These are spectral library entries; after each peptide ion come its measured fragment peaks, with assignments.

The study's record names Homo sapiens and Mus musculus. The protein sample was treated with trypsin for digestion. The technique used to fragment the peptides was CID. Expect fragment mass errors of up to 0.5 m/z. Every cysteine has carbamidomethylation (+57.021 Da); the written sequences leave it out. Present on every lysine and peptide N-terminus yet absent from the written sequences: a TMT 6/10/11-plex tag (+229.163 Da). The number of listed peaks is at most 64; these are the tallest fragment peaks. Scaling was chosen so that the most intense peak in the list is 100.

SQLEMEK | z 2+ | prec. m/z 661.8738
653.1 = 100 = p-H2O^2+
687.4 = 65 = b4
1165.4 = 59
636.3 = 58 = y3
1167.5 = 52
765.4 = 47 = y4
376.2 = 45 = y1
558.2 = 44 = b3
947.4 = 43 = b6
878.4 = 43 = y5
1166.5 = 40
445.2 = 38 = b2
1093.4 = 37
230.2 = 35
818.4 = 33 = b5
640.8 = 30
1164.4 = 29
1168.5 = 28
629.9 = 25
647.3 = 24
637.2 = 22 = y3 isotope
1169.5 = 20
965.9 = 18
1006.5 = 17 = y6
583.5 = 16
747.3 = 16 = y4-H2O
505.3 = 14 = y2
1094.5 = 13
1147.2 = 13
317.3 = 12 = b1
584.6 = 12
517.3 = 12
487.1 = 11
948.4 = 10 = b6 isotope
644.0 = 10
635.4 = 10
639.0 = 10
417.2 = 9 = a2
616.7 = 9
609.3 = 9
248.2 = 9
529.7 = 9
289.2 = 9 = a1
995.5 = 8
639.9 = 8
433.1 = 8
989.5 = 8 = y6-NH3
572.9 = 8
641.6 = 8
879.8 = 8
766.5 = 8 = y4 isotope
610.3 = 8
1148.5 = 7
994.5 = 7
530.3 = 7 = a3
869.6 = 7
632.8 = 7
893.7 = 7
890.4 = 7
630.9 = 7
644.9 = 7
594.1 = 6
1150.5 = 6
965.0 = 6
ID confidence: 99%

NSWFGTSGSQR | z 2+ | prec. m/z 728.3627
696.8 = 100
719.9 = 37
719.1 = 19 = p-H2O^2+
1298.3 = 18
692.3 = 16 = y7
1299.3 = 14
1026.6 = 14
1025.4 = 14 = y9
713.4 = 13
706.5 = 13
617.2 = 12 = b3
1112.4 = 11 = y10
764.3 = 11 = b4
839.3 = 10 = y8
1301.3 = 10
1300.3 = 9
710.4 = 9
1297.3 = 9
822.5 = 9
635.3 = 8 = y6
821.4 = 8 = b5
431.3 = 8 = b2
675.0 = 8
1281.3 = 7
922.3 = 7 = b6
344.1 = 7 = b1
1226.3 = 6
711.5 = 6
230.1 = 6
634.4 = 5
1153.4 = 5 = b9
430.1 = 5 = y4-NH3
879.5 = 5
705.4 = 5
589.5 = 5
704.4 = 4
534.2 = 4 = y5
886.5 = 4
695.4 = 4
1113.4 = 4 = y10 isotope
688.2 = 4
598.9 = 4
1009.5 = 4 = b7
316.3 = 4
1302.5 = 3
878.4 = 3
693.4 = 3 = y7 isotope
403.4 = 3
345.1 = 3
1066.5 = 3 = b8
1282.4 = 3
578.2 = 3
402.2 = 3
707.5 = 3
447.2 = 3 = y4
759.4 = 3
885.4 = 3
1040.5 = 3
923.4 = 3 = b6 isotope
1227.1 = 2
698.4 = 2
673.8 = 2
712.5 = 2
840.2 = 2 = y8 isotope
ID confidence: 99%

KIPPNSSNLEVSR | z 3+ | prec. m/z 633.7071
601.7 = 100
600.4 = 32 = y11^2+
624.7 = 28
872.1 = 22
770.1 = 18 = b10^2+
351.1 = 18 = b2^2+
587.6 = 16 = b1
1199.4 = 14 = y11
586.4 = 13 = y5-NH3
576.8 = 12
700.5 = 12 = b2
336.7 = 11
611.9 = 10
872.9 = 10
294.4 = 10 = b1^2+
628.3 = 9
376.3 = 9
1200.6 = 9 = y11 isotope
280.1 = 8
544.2 = 7
617.7 = 7
871.3 = 7
230.2 = 6
870.7 = 6
627.7 = 6
790.5 = 6
657.0 = 6 = y12^2+
621.9 = 6
504.8 = 6
1108.6 = 6
541.9 = 6
581.3 = 5
545.3 = 5
361.1 = 5 = y3
621.2 = 5
891.2 = 5
979.4 = 5
541.2 = 5
705.7 = 5 = b9^2+
746.4 = 4
615.7 = 4
377.3 = 4
649.3 = 4
817.5 = 4
850.4 = 4
582.4 = 4
591.6 = 4
1102.8 = 4
548.4 = 4 = b6^2+
1109.5 = 4
722.3 = 4
610.8 = 3
614.5 = 3
609.6 = 3
862.7 = 3
1112.8 = 3
1110.3 = 3
603.2 = 3
622.8 = 3
819.3 = 3
657.9 = 3
625.9 = 3
527.3 = 3
569.5 = 3
ID confidence: 99%

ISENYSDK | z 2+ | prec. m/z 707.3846
1038.4 = 100 = b7
376.2 = 97 = y1
1071.5 = 56 = y7
698.7 = 52 = p-H2O^2+
1256.4 = 35
1039.4 = 32 = b7 isotope
855.7 = 28
343.2 = 28 = b1
230.1 = 27
1259.4 = 25
559.2 = 22 = b3
1258.5 = 19
836.6 = 18 = b5
578.3 = 17 = y3
1255.4 = 16
1072.4 = 14 = y7 isotope
1257.5 = 13
1184.5 = 13
673.3 = 12 = b4
315.2 = 12 = a1
430.3 = 10 = b2
741.4 = 9 = y4
1056.4 = 9
966.4 = 9 = y6-H2O
984.4 = 8 = y6
1260.5 = 8
531.5 = 7
377.3 = 7 = y1 isotope
491.5 = 7
692.5 = 7
1040.3 = 6
359.2 = 6 = y1-NH3
1239.4 = 6
628.5 = 6
689.2 = 6
675.5 = 6
1057.3 = 5
691.4 = 5
923.4 = 5 = b6
696.2 = 4
985.6 = 4
682.9 = 4
838.2 = 4
663.7 = 4
690.2 = 4
941.5 = 4
630.1 = 4
1238.3 = 3
1241.6 = 3
1020.5 = 3 = b7-H2O
1185.6 = 3
676.4 = 3
643.4 = 3
685.0 = 3
924.1 = 3
576.4 = 3
1242.6 = 3
683.8 = 3
529.9 = 3
636.3 = 3
560.2 = 3
1054.4 = 3 = y7-NH3
231.0 = 3
1022.0 = 2
ID confidence: 99%

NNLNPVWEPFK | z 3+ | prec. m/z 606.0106
620.4 = 100 = y3
598.8 = 66 = b8^2+
534.4 = 64 = b7^2+
310.8 = 50 = y3^2+
881.5 = 40 = b6
468.3 = 37 = y5^2+
376.1 = 28
685.4 = 27 = b4
441.4 = 26 = b6^2+
882.4 = 26 = b6 isotope
749.5 = 24 = y4
935.4 = 20 = y5
1196.5 = 19 = b8
621.5 = 19 = y3 isotope
512.3 = 19
590.0 = 19 = b8-H2O^2+
316.1 = 17
391.7 = 17 = b5^2+
584.9 = 17
686.4 = 16
597.7 = 13
639.7 = 13
597.0 = 11
505.3 = 11 = y2-H2O
594.2 = 9
374.9 = 9
936.4 = 8 = y5 isotope
595.7 = 8
587.6 = 8
893.2 = 8
682.2 = 8
595.0 = 8
377.3 = 7
1067.5 = 7 = b7
523.2 = 7
557.7 = 7
1197.6 = 7 = b8 isotope
536.0 = 7
589.2 = 6
627.5 = 6
576.8 = 6
619.4 = 6
652.0 = 5
427.1 = 5
588.5 = 5
583.9 = 5
526.0 = 5
683.0 = 5
592.2 = 5
731.5 = 5
573.9 = 5
647.3 = 5 = b9^2+
566.1 = 5
777.7 = 4
559.1 = 4
593.1 = 4
673.3 = 4
720.7 = 4
623.2 = 4
533.4 = 4
474.0 = 4
740.0 = 4
894.0 = 4
573.1 = 4
ID confidence: 99%